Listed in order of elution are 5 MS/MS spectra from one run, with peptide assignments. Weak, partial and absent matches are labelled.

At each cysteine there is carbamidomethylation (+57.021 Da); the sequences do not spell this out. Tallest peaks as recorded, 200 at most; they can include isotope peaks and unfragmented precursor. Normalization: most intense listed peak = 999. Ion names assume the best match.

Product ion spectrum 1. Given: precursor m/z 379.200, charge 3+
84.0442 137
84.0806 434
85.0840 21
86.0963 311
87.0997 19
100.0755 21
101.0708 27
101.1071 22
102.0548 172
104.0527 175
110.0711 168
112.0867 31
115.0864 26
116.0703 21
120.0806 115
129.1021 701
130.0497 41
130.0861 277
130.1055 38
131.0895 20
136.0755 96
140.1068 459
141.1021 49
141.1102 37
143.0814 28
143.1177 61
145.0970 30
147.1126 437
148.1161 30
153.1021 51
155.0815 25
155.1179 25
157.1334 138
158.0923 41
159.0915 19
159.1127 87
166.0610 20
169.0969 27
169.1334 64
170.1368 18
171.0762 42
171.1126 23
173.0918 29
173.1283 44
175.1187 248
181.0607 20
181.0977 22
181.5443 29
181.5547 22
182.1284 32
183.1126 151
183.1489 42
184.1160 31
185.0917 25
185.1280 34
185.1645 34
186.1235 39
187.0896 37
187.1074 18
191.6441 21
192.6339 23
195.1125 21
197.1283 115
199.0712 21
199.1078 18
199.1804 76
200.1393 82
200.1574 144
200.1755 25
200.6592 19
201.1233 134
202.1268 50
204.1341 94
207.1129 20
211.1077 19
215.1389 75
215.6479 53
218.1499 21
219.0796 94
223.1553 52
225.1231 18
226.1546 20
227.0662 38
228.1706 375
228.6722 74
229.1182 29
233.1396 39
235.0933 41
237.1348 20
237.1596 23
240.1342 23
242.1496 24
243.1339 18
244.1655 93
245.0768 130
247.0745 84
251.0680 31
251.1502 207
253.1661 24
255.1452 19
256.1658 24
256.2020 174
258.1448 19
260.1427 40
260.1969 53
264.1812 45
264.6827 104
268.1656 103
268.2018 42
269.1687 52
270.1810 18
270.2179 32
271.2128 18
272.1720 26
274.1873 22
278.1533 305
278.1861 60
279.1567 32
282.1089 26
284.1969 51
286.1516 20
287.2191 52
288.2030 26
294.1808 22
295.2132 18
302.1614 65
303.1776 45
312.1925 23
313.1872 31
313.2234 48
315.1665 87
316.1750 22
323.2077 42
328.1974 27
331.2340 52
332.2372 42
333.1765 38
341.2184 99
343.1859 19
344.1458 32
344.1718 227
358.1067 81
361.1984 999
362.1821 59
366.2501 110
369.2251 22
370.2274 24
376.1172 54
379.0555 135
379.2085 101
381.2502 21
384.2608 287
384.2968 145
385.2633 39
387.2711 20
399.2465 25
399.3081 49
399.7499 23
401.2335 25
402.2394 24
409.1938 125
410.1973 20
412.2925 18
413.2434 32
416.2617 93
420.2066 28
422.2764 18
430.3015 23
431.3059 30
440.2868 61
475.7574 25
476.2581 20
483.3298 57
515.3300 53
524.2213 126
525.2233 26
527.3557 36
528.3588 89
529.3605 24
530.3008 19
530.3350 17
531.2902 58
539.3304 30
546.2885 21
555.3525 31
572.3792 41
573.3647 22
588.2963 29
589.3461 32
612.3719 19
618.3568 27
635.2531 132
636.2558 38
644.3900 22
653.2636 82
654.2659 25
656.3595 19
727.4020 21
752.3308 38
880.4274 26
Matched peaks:
y1-H2O+: 129.1021
y1+: 147.1126
K-NH3 immonium: 84.0806
y2+: 278.1533
b3+: 384.2608
y1-NH3+: 130.0861
M immonium: 104.0527
E immonium: 102.0548
b2-NH3+: 183.1126
E-H2O immonium: 84.0442
y5-H2O+: 635.2531
y4+: 524.2213
y3+: 409.1938
b3-H2O+: 366.2501
y5+: 653.2636
b2+: 200.1393
internal EDM-H2O: 358.1067
b4+: 483.3298
internal EDM: 376.1172
y2-H2O+: 260.1427
b3+ isotope: 385.2633
y1-H2O+ isotope: 130.1055
y6+: 752.3308
y5-H2O+ isotope: 636.2558
b2-H2O+: 182.1284
y2+ isotope: 279.1567
internal VED: 344.1458
b2-NH3+ isotope: 184.1160
y1+ isotope: 148.1161
y4+ isotope: 525.2233
y5+ isotope: 654.2659
b3++: 192.6339
K immonium: 101.1071
K-NH3 immonium isotope: 85.0840
b6+: 727.4020
y1-NH3+ isotope: 131.0895
y3+ isotope: 410.1973
b5+: 612.3719
internal KK(+56.03)V: 412.2925
Peptide matches:
#1 AKK(+56.03)VEDMMK (0.90)
Calculated mass: 1134.5777 Da
Organism: Homo sapiens
Measured neutral mass: 1134.578 Da
Order not shown by the fragments: A1-K2

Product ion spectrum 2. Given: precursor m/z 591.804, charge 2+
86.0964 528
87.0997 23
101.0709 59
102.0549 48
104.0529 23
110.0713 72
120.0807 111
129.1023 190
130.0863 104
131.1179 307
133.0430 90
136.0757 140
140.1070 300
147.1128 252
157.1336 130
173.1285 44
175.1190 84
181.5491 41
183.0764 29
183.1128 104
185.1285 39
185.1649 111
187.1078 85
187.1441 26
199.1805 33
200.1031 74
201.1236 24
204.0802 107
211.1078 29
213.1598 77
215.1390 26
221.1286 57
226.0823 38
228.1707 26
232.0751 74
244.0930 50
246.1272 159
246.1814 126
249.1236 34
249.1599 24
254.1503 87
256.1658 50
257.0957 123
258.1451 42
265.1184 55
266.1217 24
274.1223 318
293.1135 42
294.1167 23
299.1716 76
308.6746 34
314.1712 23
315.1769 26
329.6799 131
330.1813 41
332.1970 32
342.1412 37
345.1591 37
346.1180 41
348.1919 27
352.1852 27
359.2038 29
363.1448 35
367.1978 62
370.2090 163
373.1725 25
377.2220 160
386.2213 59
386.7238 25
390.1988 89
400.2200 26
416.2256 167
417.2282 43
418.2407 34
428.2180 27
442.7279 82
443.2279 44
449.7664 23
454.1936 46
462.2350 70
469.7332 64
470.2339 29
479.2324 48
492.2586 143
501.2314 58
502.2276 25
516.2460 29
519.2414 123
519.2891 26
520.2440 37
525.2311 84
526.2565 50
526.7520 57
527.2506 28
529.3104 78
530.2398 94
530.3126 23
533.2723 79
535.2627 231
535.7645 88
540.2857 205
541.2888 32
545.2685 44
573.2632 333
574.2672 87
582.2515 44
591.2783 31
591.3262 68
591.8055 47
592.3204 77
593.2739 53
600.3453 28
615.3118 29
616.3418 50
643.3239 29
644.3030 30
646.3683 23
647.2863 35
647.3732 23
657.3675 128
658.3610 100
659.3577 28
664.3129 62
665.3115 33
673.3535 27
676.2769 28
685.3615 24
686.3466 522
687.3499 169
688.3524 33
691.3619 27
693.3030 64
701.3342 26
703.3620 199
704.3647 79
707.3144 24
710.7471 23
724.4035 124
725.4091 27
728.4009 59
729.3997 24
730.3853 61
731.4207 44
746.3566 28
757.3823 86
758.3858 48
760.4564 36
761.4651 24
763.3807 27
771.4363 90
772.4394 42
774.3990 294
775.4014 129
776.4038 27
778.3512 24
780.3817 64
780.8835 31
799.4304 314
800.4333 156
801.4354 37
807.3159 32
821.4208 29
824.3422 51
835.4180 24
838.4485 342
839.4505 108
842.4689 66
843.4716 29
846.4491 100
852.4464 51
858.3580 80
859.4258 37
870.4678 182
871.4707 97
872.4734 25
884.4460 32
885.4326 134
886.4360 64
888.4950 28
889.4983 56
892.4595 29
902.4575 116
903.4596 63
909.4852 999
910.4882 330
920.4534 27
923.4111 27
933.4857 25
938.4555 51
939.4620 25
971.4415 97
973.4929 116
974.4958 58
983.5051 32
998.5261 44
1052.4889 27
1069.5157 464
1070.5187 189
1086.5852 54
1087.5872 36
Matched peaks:
y7+: 909.4852
L/I immonium: 86.0964
y8+: 1069.5157
y6+: 838.4485
y7+ isotope: 910.4882
b2+: 274.1223
y1+: 147.1128
y8++: 535.2627
y4+: 540.2857
y1-H2O+: 129.1023
y8+ isotope: 1070.5187
internal ANK(+56.03): 370.2090
y3+: 377.2220
a2+: 246.1272
Y immonium: 136.0757
y2+: 246.1814
y5+: 724.4035
y6+ isotope: 839.4505
y1-NH3+: 130.0863
internal CANK(+56.03): 530.2398
C(cam) immonium: 133.0430
y8++ isotope: 535.7645
internal ANK(+56.03)Y: 533.2723
internal NK(+56.03)Y: 462.2350
y8-NH3++: 526.7520
internal NK(+56.03)YM: 593.2739
internal K(+56.03)YM: 479.2324
p++: 591.8055
internal CAN: 346.1180
b3+: 345.1591
y4+ isotope: 541.2888
y6-NH3+: 821.4208
y7-NH3+: 892.4595
b5+: 643.3239
y8-NH3++ isotope: 527.2506
y8-NH3+: 1052.4889
y5+ isotope: 725.4091
y2-H2O+: 228.1707
L/I immonium isotope: 87.0997
M immonium: 104.0529
Peptide matches:
#1 ICANK(+56.03)YMVK (0.90)
Calculated mass: 1181.5937 Da
Measured neutral mass: 1181.593 Da
Order not shown by the fragments: none

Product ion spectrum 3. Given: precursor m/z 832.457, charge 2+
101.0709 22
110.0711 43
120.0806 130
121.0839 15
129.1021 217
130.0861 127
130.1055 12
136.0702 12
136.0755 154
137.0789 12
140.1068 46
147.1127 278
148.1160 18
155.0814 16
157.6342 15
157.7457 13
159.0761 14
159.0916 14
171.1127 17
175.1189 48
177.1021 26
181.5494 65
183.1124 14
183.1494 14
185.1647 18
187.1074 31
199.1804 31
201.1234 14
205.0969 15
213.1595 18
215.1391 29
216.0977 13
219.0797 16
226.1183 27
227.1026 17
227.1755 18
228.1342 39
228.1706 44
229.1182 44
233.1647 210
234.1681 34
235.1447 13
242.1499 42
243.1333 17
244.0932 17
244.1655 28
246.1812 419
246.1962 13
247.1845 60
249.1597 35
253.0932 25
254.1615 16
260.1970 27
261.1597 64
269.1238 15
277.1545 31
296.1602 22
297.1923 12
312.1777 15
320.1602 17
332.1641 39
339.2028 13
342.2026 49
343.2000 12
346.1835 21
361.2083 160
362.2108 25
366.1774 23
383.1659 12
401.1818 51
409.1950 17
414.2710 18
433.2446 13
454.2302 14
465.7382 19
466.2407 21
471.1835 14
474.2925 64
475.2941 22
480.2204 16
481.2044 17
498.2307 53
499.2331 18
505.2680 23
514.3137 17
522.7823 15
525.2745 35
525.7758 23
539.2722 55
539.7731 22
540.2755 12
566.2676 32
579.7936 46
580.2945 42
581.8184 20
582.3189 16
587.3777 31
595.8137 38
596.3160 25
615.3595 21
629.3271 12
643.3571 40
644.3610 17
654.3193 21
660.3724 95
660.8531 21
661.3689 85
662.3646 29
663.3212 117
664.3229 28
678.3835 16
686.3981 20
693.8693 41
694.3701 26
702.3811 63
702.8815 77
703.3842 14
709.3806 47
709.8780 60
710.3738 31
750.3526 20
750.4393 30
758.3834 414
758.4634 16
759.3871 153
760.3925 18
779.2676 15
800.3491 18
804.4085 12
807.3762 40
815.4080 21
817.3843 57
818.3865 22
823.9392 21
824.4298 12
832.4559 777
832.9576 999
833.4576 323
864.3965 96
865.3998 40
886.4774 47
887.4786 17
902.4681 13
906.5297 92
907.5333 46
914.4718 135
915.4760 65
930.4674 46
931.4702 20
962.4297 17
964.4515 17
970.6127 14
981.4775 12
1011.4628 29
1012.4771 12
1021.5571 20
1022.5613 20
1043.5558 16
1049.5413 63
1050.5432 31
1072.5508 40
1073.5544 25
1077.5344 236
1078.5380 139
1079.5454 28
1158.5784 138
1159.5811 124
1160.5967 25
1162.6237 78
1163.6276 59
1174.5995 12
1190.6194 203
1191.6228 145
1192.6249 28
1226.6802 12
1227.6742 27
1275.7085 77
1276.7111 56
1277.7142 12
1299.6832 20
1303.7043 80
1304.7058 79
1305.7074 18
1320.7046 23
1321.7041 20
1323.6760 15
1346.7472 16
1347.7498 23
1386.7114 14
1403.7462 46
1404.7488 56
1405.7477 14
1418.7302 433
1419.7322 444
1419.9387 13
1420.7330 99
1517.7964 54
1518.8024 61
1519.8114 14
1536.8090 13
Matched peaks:
p++ isotope: 832.9576
p++: 832.4559
b12+ isotope: 1419.7322
b12+: 1418.7302
y2+: 246.1812
b6+: 758.3834
p++ 2nd isotope: 833.4576
y1+: 147.1127
b9+: 1077.5344
y1-H2O+: 129.1021
a2+: 233.1647
b10+: 1190.6194
y3+: 361.2083
Y immonium: 136.0755
b6+ isotope: 759.3871
b10+ isotope: 1191.6228
b9+ isotope: 1078.5380
b8+: 914.4718
F immonium: 120.0806
y1-NH3+: 130.0861
b12+ 2nd isotope: 1420.7330
y8+: 906.5297
b11+: 1303.7043
b11+ isotope: 1304.7058
a10+: 1162.6237
y12++ isotope: 702.8815
a11+: 1275.7085
b8+ isotope: 915.4760
y4+: 474.2925
b2+: 261.1597
y12++: 702.3811
a9+: 1049.5413
b13+ isotope: 1518.8024
y2+ isotope: 247.1845
a10+ isotope: 1163.6276
a11+ isotope: 1276.7111
y12+ isotope: 1404.7488
b9++: 539.2722
b13+: 1517.7964
internal PREN(+0.98): 498.2307
internal LID: 342.2026
a8+: 886.4774
y8+ isotope: 907.5333
y12+: 1403.7462
internal ID: 229.1182
y2-H2O+: 228.1706
y12-NH3++: 693.8693
b5+: 643.3571
b10++: 595.8137
internal YL-CO: 249.1597
a2+ isotope: 234.1681
internal LI-CO: 199.1804
a9+ isotope: 1050.5432
y5+: 587.3777
internal YL: 277.1545
y6+: 750.4393
b10+ 2nd isotope: 1192.6249
b9+ 2nd isotope: 1079.5454
y12-NH3++ isotope: 694.3701
b10++ isotope: 596.3160
y3+ isotope: 362.2108
internal YLID: 505.2680
b9++ isotope: 539.7731
y4+ isotope: 475.2941
a5+: 615.3595
b7+: 815.4080
p-NH3++: 823.9392
internal PREN(+0.98)GV: 654.3193
y9+ isotope: 1022.5613
y9+: 1021.5571
internal LI: 227.1755
b11+ 2nd isotope: 1305.7074
b6+ 2nd isotope: 760.3925
y1+ isotope: 148.1160
internal PREN(+0.98) isotope: 499.2331
b4+: 514.3137
internal GVY: 320.1602
b5+ isotope: 644.3610
a8+ isotope: 887.4786
internal PR: 254.1615
F immonium isotope: 121.0839
internal ID-CO: 201.1234
b13+ 2nd isotope: 1519.8114
y12+ 2nd isotope: 1405.7477
y12++ 2nd isotope: 703.3842
internal GVYL: 433.2446
y1-H2O+ isotope: 130.1055
Y immonium isotope: 137.0789
b9++ 2nd isotope: 540.2755
y3-H2O+: 343.2000
a11+ 2nd isotope: 1277.7142
Peptide matches:
#1 FIPREN(+0.98)GVYLIDVK (0.99)
Calculated mass: 1662.8981 Da
Organism: Homo sapiens
Measured neutral mass: 1662.899 Da
Order not shown by the fragments: F1-I2, P3-R4

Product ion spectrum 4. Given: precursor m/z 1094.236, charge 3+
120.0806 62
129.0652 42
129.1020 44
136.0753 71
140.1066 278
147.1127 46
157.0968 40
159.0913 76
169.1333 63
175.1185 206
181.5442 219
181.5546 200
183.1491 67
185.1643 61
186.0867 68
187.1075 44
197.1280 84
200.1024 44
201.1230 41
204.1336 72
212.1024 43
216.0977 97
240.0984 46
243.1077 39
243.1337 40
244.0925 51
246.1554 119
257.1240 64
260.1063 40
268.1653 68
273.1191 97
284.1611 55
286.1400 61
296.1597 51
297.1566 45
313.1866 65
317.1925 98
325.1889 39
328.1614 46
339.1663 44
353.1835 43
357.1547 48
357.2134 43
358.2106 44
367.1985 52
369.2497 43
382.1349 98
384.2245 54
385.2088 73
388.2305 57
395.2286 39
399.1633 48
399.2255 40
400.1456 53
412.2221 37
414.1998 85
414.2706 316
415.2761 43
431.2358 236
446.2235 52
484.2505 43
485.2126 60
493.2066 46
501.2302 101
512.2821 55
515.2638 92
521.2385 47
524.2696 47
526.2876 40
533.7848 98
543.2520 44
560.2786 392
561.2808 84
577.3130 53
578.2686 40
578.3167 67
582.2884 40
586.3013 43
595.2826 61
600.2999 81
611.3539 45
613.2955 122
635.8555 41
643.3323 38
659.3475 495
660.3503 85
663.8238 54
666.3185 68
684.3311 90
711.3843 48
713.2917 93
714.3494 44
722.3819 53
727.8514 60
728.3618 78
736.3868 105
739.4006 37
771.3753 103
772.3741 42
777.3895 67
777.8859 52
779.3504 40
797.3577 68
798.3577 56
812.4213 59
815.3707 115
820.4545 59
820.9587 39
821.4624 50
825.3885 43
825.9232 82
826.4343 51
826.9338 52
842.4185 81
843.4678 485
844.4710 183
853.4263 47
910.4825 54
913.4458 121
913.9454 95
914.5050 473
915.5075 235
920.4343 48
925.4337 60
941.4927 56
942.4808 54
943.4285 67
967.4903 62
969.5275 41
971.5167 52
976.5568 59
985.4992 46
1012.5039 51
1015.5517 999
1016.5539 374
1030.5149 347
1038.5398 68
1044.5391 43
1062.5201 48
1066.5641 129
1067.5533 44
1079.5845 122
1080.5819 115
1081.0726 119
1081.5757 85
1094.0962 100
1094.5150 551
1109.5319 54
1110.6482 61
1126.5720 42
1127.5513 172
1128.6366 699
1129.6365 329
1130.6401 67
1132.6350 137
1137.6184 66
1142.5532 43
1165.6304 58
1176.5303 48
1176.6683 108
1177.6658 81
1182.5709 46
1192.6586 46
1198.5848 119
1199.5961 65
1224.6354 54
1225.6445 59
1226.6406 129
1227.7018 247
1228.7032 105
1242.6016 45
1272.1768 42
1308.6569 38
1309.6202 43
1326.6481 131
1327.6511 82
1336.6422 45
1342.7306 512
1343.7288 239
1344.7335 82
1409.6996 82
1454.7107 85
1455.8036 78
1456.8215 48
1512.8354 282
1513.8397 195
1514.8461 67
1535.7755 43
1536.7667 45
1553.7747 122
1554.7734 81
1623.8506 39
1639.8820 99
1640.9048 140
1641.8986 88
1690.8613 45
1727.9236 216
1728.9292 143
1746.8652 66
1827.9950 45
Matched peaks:
y9+: 1015.5517
y10+: 1128.6366
y12+: 1342.7306
y6+: 659.3475
y7+: 843.4678
y8+: 914.5050
y5+: 560.2786
y9+ isotope: 1016.5539
y10+ isotope: 1129.6365
y14+: 1512.8354
y11+: 1227.7018
y12+ isotope: 1343.7288
y4+: 431.2358
y8+ isotope: 915.5075
y16+: 1727.9236
y1+: 175.1185
y14+ isotope: 1513.8397
y7+ isotope: 844.4710
b11+: 1127.5513
y16+ isotope: 1728.9292
y15+: 1640.9048
b13+: 1326.6481
b15+: 1553.7747
b7+: 613.2955
b18++: 913.4458
b12+: 1198.5848
y2+: 246.1554
b9+: 815.3707
y11+ isotope: 1228.7032
y3+: 317.1925
internal SQ: 216.0977
internal QGS: 273.1191
b18++ isotope: 913.9454
internal AMQK(+56.03): 515.2638
b8+: 684.3311
y15+ isotope: 1641.8986
y6+ isotope: 660.3503
internal QGLD: 414.1998
b14+: 1454.7107
y5+ isotope: 561.2808
internal PV: 197.1280
y12+ 2nd isotope: 1344.7335
b13+ isotope: 1327.6511
b15+ isotope: 1554.7734
y13+: 1455.8036
internal GLDV: 385.2088
internal PVA: 268.1653
b9-H2O+: 797.3577
b8-H2O+: 666.3185
b2+: 186.0867
b15++: 777.3895
b10+: 943.4285
y14+ 2nd isotope: 1514.8461
y10+ 2nd isotope: 1130.6401
internal QK(+56.03): 313.1866
b12+ isotope: 1199.5961
internal QQ: 257.1240
internal PV-CO: 169.1333
internal GLD: 286.1400
b7-H2O+: 595.2826
b14++: 727.8514
b9-H2O+ isotope: 798.3577
internal SPV: 284.1611
internal QK(+56.03)AQ: 512.2821
b11-H2O+: 1109.5319
b13++: 663.8238
internal QK(+56.03)A: 384.2245
b5-NH3+: 400.1456
b15++ isotope: 777.8859
internal EN: 244.0925
b5-H2O+: 399.1633
internal PVAMQK(+56.03): 711.3843
internal AQQ: 328.1614
internal VS: 187.1075
y5-NH3+: 543.2520
internal AQ: 200.1024
b13-NH3+: 1309.6202
internal TAK(+56.03): 357.2134
internal MQ: 260.1063
b3+: 243.1077
Peptide matches:
#1 GQGSSPVAMQK(+56.03)AQQVSQGLDVLTAK(+56.03)VENAAR (0.90)
Calculated mass: 3279.6881 Da
Organism: Homo sapiens
Measured neutral mass: 3279.686 Da
Order not shown by the fragments: G1-Q2, S4-V7

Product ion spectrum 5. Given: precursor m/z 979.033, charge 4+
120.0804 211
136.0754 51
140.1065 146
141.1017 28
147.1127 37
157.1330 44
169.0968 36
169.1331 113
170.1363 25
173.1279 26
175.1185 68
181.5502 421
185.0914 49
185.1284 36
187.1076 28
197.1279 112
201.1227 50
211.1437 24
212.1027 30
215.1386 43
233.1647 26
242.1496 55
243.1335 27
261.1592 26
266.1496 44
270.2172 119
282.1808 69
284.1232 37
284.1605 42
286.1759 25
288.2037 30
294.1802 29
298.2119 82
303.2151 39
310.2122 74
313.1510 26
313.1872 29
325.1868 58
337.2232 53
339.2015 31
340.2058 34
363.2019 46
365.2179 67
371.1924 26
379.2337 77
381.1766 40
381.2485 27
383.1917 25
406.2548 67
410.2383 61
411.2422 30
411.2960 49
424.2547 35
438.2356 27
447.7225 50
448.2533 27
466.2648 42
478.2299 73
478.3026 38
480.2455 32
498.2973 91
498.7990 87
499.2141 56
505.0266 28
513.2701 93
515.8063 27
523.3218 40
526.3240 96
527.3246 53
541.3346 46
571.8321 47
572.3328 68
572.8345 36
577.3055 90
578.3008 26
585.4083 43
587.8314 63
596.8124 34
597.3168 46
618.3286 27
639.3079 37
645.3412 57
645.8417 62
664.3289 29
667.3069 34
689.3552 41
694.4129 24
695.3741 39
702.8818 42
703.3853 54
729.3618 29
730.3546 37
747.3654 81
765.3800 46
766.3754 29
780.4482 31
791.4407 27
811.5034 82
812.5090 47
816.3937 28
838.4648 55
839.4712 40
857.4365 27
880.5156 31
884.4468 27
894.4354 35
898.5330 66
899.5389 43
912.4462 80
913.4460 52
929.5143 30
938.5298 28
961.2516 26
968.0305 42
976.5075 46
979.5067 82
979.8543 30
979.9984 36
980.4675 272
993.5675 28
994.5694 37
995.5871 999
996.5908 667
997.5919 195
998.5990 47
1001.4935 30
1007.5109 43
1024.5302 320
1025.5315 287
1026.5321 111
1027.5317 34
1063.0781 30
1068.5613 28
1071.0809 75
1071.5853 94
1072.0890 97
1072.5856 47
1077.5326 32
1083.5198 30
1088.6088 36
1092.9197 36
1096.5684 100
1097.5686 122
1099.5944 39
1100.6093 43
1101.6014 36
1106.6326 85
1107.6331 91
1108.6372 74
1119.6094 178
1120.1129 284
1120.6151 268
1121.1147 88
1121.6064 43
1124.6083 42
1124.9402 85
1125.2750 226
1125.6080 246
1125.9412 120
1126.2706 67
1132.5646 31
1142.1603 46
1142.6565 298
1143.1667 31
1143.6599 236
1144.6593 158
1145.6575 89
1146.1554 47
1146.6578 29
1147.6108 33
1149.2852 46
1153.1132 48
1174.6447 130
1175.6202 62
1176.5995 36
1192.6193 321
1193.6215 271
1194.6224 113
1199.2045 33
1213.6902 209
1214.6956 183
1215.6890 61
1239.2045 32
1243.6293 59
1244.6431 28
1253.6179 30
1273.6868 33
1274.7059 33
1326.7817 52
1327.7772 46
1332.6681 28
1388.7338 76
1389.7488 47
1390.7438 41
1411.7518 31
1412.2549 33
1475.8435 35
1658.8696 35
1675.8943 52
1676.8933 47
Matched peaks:
y8+: 995.5871
y8+ isotope: 996.5908
b11+: 1192.6193
b9+: 1024.5302
y9+: 1142.6565
b9+ isotope: 1025.5315
y20++ isotope: 1120.1129
b11+ isotope: 1193.6215
y20++ 2nd isotope: 1120.6151
y9+ isotope: 1143.6599
F immonium: 120.0804
y10+: 1213.6902
y8+ 2nd isotope: 997.5919
y10+ isotope: 1214.6956
y20++: 1119.6094
y9+ 2nd isotope: 1144.6593
a2+: 270.2172
b11+ 2nd isotope: 1194.6224
internal PV-CO: 169.1331
internal PV: 197.1279
b9+ 2nd isotope: 1026.5321
y19++ 2nd isotope: 1072.0890
b4+: 526.3240
y19++ isotope: 1071.5853
y8++: 498.2973
y9+ 3rd isotope: 1145.6575
y20++ 3rd isotope: 1121.1147
y8++ isotope: 498.7990
b2+: 298.2119
y6+: 811.5034
b13+: 1388.7338
y19++: 1071.0809
internal PVL: 310.2122
internal PPPAD: 478.2299
y1+: 175.1185
y6++: 406.2548
internal PAPV: 365.2179
y7+: 898.5330
b12++ isotope: 645.8417
y10+ 2nd isotope: 1215.6890
b12++: 645.3412
internal PNTGE: 499.2141
b7+: 838.4648
b4+ isotope: 527.3246
y11+: 1326.7817
b16+: 1675.8943
internal LS: 201.1227
internal SP: 185.0914
b3+: 411.2960
b13+ isotope: 1389.7488
y8+ 3rd isotope: 998.5990
y6+ isotope: 812.5090
b16+ isotope: 1676.8933
y9++: 571.8321
y19++ 3rd isotope: 1072.5856
y11+ isotope: 1327.7772
internal PPPA: 363.2019
b11++ isotope: 597.3168
a1+: 157.1330
internal PAP: 266.1496
b9-NH3+: 1007.5109
y7+ isotope: 899.5389
y4+: 585.4083
b13+ 2nd isotope: 1390.7438
b7+ isotope: 839.4712
internal PPAD: 381.1766
internal PAPVL: 478.3026
internal GEP: 284.1232
internal PA: 169.0968
internal LA: 185.1284
b16-NH3+: 1658.8696
b9+ 3rd isotope: 1027.5317
b11++: 596.8124
internal PPADV: 480.2455
y7-H2O+: 880.5156
internal PN: 212.1027
y2+: 288.2037
y16-H2O++: 929.5143
internal VS: 187.1076
internal PA-CO: 141.1017
internal APVL: 381.2485
internal PNT: 313.1510
internal FL-CO: 233.1647
internal LS-CO: 173.1279
internal FL: 261.1592
internal PADV: 383.1917
internal PV-CO isotope: 170.1363
Peptide matches:
#1 K(+56.03)ILDPNTGEPAPVLSSPPPADVSTFLAFPSPEK(+56.03)LLR (0.70)
#2 (+56.03)-KILDPNTGEPAPVLSSPPPADVSTFLAFPSPEK(+56.03)LLR (0.20)
Organism: Homo sapiens
Measured neutral mass: 3912.103 Da

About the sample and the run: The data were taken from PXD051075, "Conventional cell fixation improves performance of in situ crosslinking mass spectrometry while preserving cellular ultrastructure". Species listed for the study: Escherichia coli and Homo sapiens. The digesting enzyme was trypsin. The instrument was Orbitrap Eclipse, and the fragmentation method was HCD.